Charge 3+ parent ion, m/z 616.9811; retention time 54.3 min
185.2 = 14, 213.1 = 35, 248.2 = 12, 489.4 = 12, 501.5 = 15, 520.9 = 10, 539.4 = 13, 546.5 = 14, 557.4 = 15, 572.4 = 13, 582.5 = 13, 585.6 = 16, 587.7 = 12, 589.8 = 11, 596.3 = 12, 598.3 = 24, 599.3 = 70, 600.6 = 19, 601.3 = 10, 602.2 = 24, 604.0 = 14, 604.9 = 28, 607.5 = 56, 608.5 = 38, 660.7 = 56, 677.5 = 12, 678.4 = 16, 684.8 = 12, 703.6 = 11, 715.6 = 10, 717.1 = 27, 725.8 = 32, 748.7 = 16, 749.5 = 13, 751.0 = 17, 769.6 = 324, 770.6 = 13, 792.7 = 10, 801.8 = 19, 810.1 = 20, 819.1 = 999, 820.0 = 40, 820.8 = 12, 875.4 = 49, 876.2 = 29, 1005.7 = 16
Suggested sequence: VLVSMIEDDNLEKDTK (prob. 99%)
Elemental formula: C78H133N19O30S
Calculated mass: 1847.9186 Da
Precursor error: +1.5 ppm
Intensity explained: 66%
Bond coverage: 5 of 15
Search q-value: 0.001
Order not fixed by the main ion series: I6-K16
Assignments: b2 213.1 | y11²⁺ 660.7 | y12²⁺ 725.8 | y13²⁺ 769.6 | y14²⁺ 819.1 | y15²⁺ 875.4

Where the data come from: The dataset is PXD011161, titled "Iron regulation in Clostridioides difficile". Sample organism: Clostridioides difficile 050-P50-2011. Cells lysed by sonication in urea/thiourea/CHAPS buffer, acetone precipitation, SDS-PAGE with lanes cut into 10 slices, in-gel trypsin digestion; nanoLC (self-packed C18, 80 min acetic acid/acetonitrile gradient) on an Orbitrap Elite. The sample: material: cells (cytoplasmic proteome); genotype: wild type; treatment: low iron; dose: 0.2 µM iron; time: exponential growth phase; medium: Clostridium difficile minimal medium (CDMM). Peptides were generated by digestion with trypsin. Fragment spectra were generated by CID and measured on LTQ Orbitrap Elite. Fragment m/z values are accurate only to about 0.5.